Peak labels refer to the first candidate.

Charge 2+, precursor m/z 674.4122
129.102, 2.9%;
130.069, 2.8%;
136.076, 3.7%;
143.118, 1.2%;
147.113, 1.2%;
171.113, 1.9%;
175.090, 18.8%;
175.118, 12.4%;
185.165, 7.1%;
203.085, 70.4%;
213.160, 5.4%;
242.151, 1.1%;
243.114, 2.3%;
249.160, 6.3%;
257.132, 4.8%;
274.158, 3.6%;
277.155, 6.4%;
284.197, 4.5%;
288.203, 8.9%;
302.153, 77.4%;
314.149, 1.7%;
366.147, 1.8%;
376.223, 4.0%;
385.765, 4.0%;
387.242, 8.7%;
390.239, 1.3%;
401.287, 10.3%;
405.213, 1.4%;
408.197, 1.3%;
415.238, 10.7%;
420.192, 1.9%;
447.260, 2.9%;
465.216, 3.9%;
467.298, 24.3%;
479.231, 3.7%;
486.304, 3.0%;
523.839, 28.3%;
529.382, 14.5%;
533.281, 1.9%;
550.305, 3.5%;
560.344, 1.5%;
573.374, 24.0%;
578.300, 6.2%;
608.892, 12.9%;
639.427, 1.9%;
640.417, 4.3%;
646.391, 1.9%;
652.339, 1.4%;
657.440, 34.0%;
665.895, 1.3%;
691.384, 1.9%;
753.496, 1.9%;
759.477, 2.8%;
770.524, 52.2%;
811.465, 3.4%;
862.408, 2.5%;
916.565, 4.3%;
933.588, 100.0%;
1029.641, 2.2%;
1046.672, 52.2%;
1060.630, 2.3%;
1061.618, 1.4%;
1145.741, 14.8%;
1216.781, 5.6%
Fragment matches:
175.118,y1 +R
288.203,y2 +L
401.287,y3 +L
529.382,y4 +K
657.440,y5 +Q
770.524,y6 +L
385.765,y6++
933.588,y7 +Y
467.298,y7++
1046.672,y8 +I
523.839,y8++
1145.741,y9 +V
573.374,y9++
1216.781,y10 +A
608.892,y10++
203.085,b2 +MA
302.153,b3 +V
415.238,b4 +I
578.300,b5 +Y
691.384,b6 +L
1060.630,b9 +QKL
640.417,y5-NH3
753.496,y6-NH3
916.565,y7-NH3
1029.641,y8-NH3
175.090,a2
274.158,a3
387.242,a4
550.305,a5
665.895,precursor-NH3++
143.118,int. AV-CO
171.113,int. AV
185.165,int. VI-CO
213.160,int. VI
242.151,int. LQ
249.160,int. IY-CO
277.155,int. IY
284.197,int. AVI
376.223,int. VIY
390.239,int. IYL
405.213,int. YLQ
447.260,int. AVIY
136.076,Imm-Y
Proposed peptides: {"MAVIYLQKLLR": "99%"}
Modifications: none
Molecular formula: C63H110N16O14S
Calculated monoisotopic mass: 1346.8108 Da
Mass error: -0.7 ppm
Share of listed intensity explained: 93%
Measured neutral mass: 1346.810 Da

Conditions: Sample details: run type: standard. Tandem mass spectra were obtained by HCD. These are synthetic peptides, not a digest.